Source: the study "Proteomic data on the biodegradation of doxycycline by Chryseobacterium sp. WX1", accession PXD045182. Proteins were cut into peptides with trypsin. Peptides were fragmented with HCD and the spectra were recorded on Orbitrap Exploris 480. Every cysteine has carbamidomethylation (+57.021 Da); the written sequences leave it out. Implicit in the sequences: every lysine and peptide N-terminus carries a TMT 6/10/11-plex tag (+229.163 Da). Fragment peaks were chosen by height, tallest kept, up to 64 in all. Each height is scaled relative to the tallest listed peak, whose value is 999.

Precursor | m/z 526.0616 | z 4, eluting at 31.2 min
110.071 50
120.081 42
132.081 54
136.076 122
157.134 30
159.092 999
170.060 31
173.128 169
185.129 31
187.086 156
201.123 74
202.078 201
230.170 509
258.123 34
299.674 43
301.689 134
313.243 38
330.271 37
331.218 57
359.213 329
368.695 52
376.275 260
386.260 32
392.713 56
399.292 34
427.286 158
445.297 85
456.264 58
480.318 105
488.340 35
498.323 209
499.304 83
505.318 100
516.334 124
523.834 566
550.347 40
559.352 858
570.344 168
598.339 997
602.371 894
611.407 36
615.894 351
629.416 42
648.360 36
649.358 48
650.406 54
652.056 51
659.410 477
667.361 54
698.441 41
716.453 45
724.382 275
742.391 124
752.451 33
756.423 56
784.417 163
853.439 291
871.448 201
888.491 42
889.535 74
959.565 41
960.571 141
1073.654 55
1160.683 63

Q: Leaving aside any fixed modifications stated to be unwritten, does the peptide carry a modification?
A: No, none to report.

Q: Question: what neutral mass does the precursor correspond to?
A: Multiplying (m/z − 1.00728) by 4 gives a neutral mass of 2100.217 Da.

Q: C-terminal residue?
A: Lysine (K).

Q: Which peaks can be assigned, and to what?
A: 376.275 y1 +K | 505.318 y2 +E | 602.371 y3 +P | 301.689 y3^2 | 480.318 y4^2 +K | 523.834 y5^2 +S | 559.352 y6^2 +A | 615.894 y7^2 +L | 659.410 y8^2 +S | 752.451 y9^2 +W | 359.213 b1 +E | 456.264 b2 +P | 598.339 b4 +AA | 784.417 b5 +W | 871.448 b6 +S | 550.347 y6-18^2 | 650.406 y8-18^2 | 853.439 b6-18 | 331.218 a1 | 499.304 a3 | 570.344 a4 | 756.423 a5 | 157.134 internal LA-28 | 173.128 internal SL-28 | 185.129 internal LA | 201.123 internal SL | 258.123 internal AW | 427.286 internal SK-18 | 445.297 internal SK | 498.323 internal ASK-18 | 516.334 internal ASK | 629.416 internal LASK | 159.092 W immonium | 230.170 whole tag

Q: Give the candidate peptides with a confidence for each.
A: EPAAWSLASKPEK
Chance of being right: 99%

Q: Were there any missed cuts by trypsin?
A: None were missed.

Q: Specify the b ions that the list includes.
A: b1, b2, b4, b5 and b6.